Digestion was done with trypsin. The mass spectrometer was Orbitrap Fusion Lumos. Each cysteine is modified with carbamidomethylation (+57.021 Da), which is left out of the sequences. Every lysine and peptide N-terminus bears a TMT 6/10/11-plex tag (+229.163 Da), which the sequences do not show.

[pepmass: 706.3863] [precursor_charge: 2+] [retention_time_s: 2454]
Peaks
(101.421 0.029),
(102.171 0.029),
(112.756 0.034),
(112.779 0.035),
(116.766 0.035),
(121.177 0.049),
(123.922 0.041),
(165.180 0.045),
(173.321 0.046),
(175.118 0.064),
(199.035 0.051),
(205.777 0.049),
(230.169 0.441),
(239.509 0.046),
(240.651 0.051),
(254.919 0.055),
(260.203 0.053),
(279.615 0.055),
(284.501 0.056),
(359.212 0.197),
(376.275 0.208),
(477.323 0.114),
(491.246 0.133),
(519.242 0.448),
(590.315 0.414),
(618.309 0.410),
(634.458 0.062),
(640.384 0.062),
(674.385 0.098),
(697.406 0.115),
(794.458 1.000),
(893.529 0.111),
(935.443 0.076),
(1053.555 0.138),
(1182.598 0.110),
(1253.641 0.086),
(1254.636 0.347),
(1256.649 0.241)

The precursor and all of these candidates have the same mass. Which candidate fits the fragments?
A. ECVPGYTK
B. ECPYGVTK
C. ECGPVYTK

It is A, ECVPGYTK. Totals of matched b and y ions: 11 for A, 7 for B and 8 for C.

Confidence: 0.99
Fragment annotation: 376.28 y1; 477.32 y2; 640.38 y3; 697.41 y4; 794.46 y5; 893.53 y6; 1053.56 y7; 359.21 b1; 519.24 b2; 618.31 b3; 935.44 b6; 491.25 a2; 590.32 a3; 230.17 tag ion